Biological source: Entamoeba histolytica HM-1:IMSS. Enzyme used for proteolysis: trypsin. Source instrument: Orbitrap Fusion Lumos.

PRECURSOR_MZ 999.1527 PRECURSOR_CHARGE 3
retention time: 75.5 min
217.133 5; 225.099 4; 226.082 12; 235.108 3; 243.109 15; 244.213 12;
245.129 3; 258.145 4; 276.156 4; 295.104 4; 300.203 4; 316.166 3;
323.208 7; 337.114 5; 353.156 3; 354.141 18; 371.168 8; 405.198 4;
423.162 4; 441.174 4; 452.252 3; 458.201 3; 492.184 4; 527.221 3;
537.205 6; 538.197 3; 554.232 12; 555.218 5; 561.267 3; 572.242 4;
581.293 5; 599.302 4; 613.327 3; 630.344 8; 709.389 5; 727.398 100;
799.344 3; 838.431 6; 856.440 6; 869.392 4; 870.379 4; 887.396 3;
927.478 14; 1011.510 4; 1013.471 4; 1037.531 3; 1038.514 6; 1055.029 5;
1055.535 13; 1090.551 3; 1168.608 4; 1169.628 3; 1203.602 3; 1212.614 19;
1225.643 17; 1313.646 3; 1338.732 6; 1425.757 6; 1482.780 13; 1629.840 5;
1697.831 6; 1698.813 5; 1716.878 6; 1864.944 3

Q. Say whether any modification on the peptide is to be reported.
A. No.

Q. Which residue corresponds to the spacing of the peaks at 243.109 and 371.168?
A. Measured gap 128.059 versus residue mass 128.059: a match to glutamine (Q).

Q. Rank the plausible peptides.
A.
#1 QNQSNPFASGTFSFGSLGLQAEPPKEEK: 99%

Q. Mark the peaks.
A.
217.133	int PF-CO
225.099	b2-H2O
226.082	b2-NH3
235.108	int FS
243.109	b2
245.129	int PF
258.145	y2-H2O
276.156	y2
316.166	int PFA
323.208	int PPK
353.156	b3-H2O
354.141	b3-NH3
371.168	b3
405.198	y3
441.174	b4-NH3
452.252	int EPPK
458.201	b4
554.232	b5-H2O
555.218	b5-NH3
561.267	int PFASGT
572.242	b5
581.293	int PPKEE
613.327	y11^2+
630.344	y5
709.389	y6-H2O
727.398	y6
799.344	b7-NH3
838.431	y7-H2O
856.440	y7
869.392	b8-H2O
870.379	b8-NH3
887.396	b8
927.478	y8
1011.510	y19^2+
1037.531	y9-H2O
1038.514	y9-NH3
1055.029	y20^2+
1055.535	y9
1090.551	y21^2+
1203.602	y23-H2O^2+
1212.614	y23^2+
1225.643	y11
1338.732	y12
1425.757	y13
1482.780	y14
1629.840	y15
1716.878	y16

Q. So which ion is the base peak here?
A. m/z 727.398 is y6: the last 6 residues (PPKEEK), charge 1+.

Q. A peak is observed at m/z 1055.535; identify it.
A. The ion at m/z 1055.535 is y9, corresponding to the last 9 residues (QAEPPKEEK), charge 1+.

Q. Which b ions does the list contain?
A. b2, b3, b4, b5 and b8.